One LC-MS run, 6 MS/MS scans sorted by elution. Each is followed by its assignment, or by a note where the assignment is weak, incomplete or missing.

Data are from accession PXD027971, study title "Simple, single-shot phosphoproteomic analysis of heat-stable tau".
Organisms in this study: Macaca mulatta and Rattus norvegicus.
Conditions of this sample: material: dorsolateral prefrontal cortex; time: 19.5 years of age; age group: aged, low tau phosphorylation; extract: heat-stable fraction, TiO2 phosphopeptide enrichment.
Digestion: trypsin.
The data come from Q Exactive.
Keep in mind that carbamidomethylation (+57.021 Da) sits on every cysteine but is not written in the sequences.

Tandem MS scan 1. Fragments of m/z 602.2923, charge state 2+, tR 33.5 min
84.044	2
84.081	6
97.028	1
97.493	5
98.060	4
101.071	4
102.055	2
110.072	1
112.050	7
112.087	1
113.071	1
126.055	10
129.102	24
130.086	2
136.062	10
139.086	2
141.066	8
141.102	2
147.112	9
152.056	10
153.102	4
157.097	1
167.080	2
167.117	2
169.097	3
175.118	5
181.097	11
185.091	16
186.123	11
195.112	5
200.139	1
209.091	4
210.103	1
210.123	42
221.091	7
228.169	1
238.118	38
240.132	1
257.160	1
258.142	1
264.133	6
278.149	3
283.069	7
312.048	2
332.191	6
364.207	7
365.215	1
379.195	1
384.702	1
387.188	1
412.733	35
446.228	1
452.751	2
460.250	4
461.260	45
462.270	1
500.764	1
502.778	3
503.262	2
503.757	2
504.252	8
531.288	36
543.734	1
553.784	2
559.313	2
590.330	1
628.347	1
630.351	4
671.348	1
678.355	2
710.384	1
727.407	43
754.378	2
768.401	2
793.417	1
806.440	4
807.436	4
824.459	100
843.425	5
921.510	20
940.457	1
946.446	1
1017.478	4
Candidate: TT[+79.9663]PPPAVQGQK
Est. probability: 0.95
Matched peaks:
Q-NH3 immonium: 84.044
K-NH3 immonium: 84.081
Q immonium: 101.071
y1-H2O: 129.102
y1-NH3: 130.086
PA-CO internal: 141.102
y1: 147.112
PP-CO internal: 167.117
PA internal: 169.097
b2-H3PO4: 185.091
PP internal: 195.112
y2-H2O: 257.160
y2-NH3: 258.142
b2: 283.069
y3: 332.191
y7²⁺: 364.207
PPAV internal: 365.215
b4-H3PO4: 379.195
y8²⁺: 412.733
y9-NH3²⁺: 452.751
y4: 460.250
y9²⁺: 461.260
PPPAV internal: 462.270
y10-H3PO4²⁺: 502.778
y5: 559.313
PPPAVQ internal: 590.330
y6: 630.351
y7-NH3: 710.384
y7: 727.407
y8-NH3: 807.436
y8: 824.459
y9: 921.510

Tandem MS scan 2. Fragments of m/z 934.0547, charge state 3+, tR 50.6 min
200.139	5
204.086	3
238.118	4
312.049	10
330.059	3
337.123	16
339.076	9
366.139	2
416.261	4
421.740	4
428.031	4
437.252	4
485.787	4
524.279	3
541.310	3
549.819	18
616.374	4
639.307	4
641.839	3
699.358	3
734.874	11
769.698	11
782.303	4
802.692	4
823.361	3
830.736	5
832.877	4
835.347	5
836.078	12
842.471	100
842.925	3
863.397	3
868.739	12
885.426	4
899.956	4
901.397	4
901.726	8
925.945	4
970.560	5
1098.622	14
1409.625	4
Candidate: KAPSAS[+79.9663]DS[+79.9663]DSKADS[+79.9663]DGAKPETVAVAR
Est. probability: 0.35
Alternatives: KAPS[+79.9663]ASDS[+79.9663]DSKADS[+79.9663]DGAKPETVAVAR - 0.35; KAPSAS[+79.9663]DSDS[+79.9663]KADS[+79.9663]DGAKPETVAVAR - 0.10; KAPS[+79.9663]ASDSDS[+79.9663]KADS[+79.9663]DGAKPETVAVAR - 0.05; none of these - 0.15
Matched peaks, taking the likeliest candidate:
b2: 200.139
y4: 416.261
y8²⁺: 421.740
b5-H2O: 437.252
y9²⁺: 485.787
b6-H3PO4: 524.279
y11-NH3²⁺: 541.310
y11²⁺: 549.819
y6: 616.374
b7-H3PO4: 639.307
y13-H3PO4²⁺: 641.839
y14-H3PO4²⁺: 699.358
y15-H3PO4²⁺: 734.874
y8: 842.471
y18-H3PO4²⁺: 899.956
p-H3PO4³⁺: 901.397
p-H3PO4³⁺ M+1: 901.726
y9: 970.560
y11: 1098.622

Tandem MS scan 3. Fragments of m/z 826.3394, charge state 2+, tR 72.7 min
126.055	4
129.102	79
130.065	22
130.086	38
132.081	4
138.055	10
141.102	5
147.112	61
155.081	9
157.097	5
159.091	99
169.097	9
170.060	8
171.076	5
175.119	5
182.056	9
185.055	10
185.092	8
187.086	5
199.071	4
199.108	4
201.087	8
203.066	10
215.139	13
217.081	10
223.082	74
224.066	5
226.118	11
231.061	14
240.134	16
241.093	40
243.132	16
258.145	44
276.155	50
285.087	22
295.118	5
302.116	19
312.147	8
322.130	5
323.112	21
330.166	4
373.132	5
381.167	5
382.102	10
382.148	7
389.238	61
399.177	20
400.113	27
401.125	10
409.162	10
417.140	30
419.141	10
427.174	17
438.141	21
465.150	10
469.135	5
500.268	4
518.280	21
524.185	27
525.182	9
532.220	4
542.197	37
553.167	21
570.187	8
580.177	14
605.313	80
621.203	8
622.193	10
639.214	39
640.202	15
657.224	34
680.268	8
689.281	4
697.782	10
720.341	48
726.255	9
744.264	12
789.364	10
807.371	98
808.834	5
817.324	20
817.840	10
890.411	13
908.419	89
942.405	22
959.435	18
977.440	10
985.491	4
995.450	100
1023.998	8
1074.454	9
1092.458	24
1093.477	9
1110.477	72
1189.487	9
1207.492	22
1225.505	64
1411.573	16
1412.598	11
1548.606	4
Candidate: SH[+15.9949]WDDSTSDSELEK
Est. probability: 0.75
Alternatives: none of these - 0.25
Matched peaks:
y1-H2O: 129.102
y1-NH3: 130.086
y1: 147.112
W immonium: 159.091
DS-H2O internal: 185.055
SE-H2O internal: 199.071
DS internal: 203.066
EL-CO internal: 215.139
SE internal: 217.081
b2-H2O: 223.082
DD internal: 231.061
b2: 241.093
EL internal: 243.132
y2-H2O: 258.145
y2: 276.155
SEL internal: 330.166
y3: 389.238
a3: 399.177
b3-H2O: 409.162
WDD internal: 417.140
DDST internal: 419.141
b3: 427.174
y4-H2O: 500.268
y4: 518.280
b9²⁺: 524.185
b4: 542.197
y5: 605.313
b5-H2O: 639.214
b5: 657.224
y12-NH3²⁺: 697.782
y6: 720.341
b6: 744.264
y7-H2O: 789.364
y7: 807.371
y8-H2O: 890.411
y8: 908.419
y9-H2O: 977.440
y9: 995.450
y10-H2O: 1092.458
y10: 1110.477
y11-H2O: 1207.492
y11: 1225.505
y12: 1411.573

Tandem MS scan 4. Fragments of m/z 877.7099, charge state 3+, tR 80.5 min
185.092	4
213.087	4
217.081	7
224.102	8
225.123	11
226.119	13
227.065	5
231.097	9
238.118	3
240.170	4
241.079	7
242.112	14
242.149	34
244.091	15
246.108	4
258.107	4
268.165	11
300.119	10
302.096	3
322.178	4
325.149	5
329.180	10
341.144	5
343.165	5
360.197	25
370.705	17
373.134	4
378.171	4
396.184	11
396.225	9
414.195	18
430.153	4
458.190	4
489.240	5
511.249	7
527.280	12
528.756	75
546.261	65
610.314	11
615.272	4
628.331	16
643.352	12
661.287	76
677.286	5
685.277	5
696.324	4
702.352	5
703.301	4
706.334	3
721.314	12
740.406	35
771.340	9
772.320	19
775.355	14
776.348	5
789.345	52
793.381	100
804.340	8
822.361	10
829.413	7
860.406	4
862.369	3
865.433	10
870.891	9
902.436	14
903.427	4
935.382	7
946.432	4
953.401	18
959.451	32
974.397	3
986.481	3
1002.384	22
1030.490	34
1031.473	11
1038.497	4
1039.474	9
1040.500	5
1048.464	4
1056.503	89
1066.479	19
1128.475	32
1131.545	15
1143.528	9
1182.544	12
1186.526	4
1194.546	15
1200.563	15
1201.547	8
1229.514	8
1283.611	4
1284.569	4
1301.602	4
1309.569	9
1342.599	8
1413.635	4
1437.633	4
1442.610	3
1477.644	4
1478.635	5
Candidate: LQSTEFSPSGSETGS[+79.9663]PGLQN[+0.9840]GEGQR
Est. probability: 0.90
Matched peaks:
SP internal: 185.092
TE-H2O internal: 213.087
SE internal: 217.081
PSG-H2O internal: 224.102
b2-NH3: 225.123
TE internal: 231.097
PSG internal: 242.112
b2: 242.149
QN[+0.9840] internal: 244.091
PGL internal: 268.165
N[+0.9840]GE internal: 302.096
b3: 329.180
y3: 360.197
PGLQ internal: 396.225
GLQN[+0.9840] internal: 414.195
QN[+0.9840]GE internal: 430.153
PSGSE internal: 458.190
y4: 489.240
PGLQN[+0.9840] internal: 511.249
y10²⁺: 528.756
y5: 546.261
y6: 661.287
b6: 706.334
y7-H2O: 771.340
y7-NH3: 772.320
b7-H2O: 775.355
b7-NH3: 776.348
y7: 789.345
y17-H3PO4²⁺: 822.361
y18-H3PO4²⁺: 870.891
y8: 902.436
y9: 959.451
y10-H2O: 1038.497
y10-NH3: 1039.474
y10: 1056.503
y12-H3PO4: 1182.544
b15-H3PO4: 1477.644
b15-H3PO4 M+1: 1478.635

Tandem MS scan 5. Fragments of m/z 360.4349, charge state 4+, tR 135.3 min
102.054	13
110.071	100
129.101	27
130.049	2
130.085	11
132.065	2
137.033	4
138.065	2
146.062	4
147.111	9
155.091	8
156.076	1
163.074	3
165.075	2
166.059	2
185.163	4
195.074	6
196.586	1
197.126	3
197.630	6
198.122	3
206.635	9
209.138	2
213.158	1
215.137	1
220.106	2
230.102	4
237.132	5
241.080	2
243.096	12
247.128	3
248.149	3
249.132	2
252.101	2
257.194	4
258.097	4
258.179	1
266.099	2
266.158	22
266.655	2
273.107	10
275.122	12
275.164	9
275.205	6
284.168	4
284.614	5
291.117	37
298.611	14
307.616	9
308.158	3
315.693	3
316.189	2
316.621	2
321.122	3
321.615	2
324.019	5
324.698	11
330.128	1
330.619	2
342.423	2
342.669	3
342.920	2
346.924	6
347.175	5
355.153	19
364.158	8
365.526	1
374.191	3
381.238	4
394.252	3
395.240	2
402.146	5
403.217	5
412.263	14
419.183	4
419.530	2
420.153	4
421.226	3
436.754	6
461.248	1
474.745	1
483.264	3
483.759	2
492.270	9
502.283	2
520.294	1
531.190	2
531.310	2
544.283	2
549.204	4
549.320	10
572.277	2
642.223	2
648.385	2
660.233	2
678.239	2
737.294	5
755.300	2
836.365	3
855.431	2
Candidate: HH[+15.9949]EEEIVHHKK
Est. probability: 0.45
Alternatives: H[+15.9949]HEEEIVHHKK - 0.30; none of these - 0.25
Matched peaks, taking the likeliest candidate:
E immonium: 102.054
H immonium: 110.071
y1-H2O: 129.101
y1-NH3: 130.085
b2²⁺: 146.062
y1: 147.111
IV-CO internal: 185.163
y3-NH3²⁺: 198.122
y3²⁺: 206.635
VH-CO internal: 209.138
IV internal: 213.158
VH internal: 237.132
HH-CO internal: 247.128
y2-H2O: 257.194
y2-NH3: 258.179
b4-H2O²⁺: 266.099
HK internal: 266.158
b2-H2O: 273.107
HH internal: 275.122
y4²⁺: 275.164
y2: 275.205
b2: 291.117
y5²⁺: 324.698
b5-H2O²⁺: 330.619
VHH internal: 374.191
y6²⁺: 381.238
y3-H2O: 394.252
y3-NH3: 395.240
b3-H2O: 402.146
HHK internal: 403.217
y3: 412.263
y7-H2O²⁺: 436.754
VHHK internal: 502.283
b4-H2O: 531.190
y4-H2O: 531.310
b4: 549.204
y4: 549.320
y5: 648.385
b5-H2O: 660.233
b5: 678.239

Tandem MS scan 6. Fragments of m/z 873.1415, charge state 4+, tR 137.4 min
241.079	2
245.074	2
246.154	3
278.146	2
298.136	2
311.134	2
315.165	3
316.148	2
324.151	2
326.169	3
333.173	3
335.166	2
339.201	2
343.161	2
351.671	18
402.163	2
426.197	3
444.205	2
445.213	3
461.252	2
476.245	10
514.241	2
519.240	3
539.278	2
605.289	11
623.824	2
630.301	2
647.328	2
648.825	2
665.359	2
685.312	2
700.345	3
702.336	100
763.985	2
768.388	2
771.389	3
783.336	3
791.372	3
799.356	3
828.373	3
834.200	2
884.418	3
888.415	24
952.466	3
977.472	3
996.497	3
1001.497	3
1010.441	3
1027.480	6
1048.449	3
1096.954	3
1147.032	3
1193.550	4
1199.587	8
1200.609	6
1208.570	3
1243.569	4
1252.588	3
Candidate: ERSEKEAQS[+79.9663]PS[+79.9663]PPHPVSMGPPTLWPETEAR at M+2
Est. probability: 0.45
Alternatives: ERS[+79.9663]EKEAQSPS[+79.9663]PPHPVSMGPPTLWPETEAR at M+2 - 0.20; ERSEKEAQS[+79.9663]PSPPHPVS[+79.9663]MGPPTLWPETEAR at M+2 - 0.15; ERS[+79.9663]EKEAQSPSPPHPVS[+79.9663]MGPPTLWPETEAR at M+2 - 0.05; none of these - 0.15
Matched peaks, taking the likeliest candidate:
y2: 246.154
y6-NH3²⁺: 343.161
y6²⁺: 351.671
y4: 476.245
b9-H3PO4²⁺: 514.241
y5: 605.289
y11²⁺: 648.825
y6-NH3: 685.312
y19³⁺: 700.345
y6: 702.336
y7: 888.415
y8: 1001.497
b9-H3PO4: 1027.480
y10: 1199.587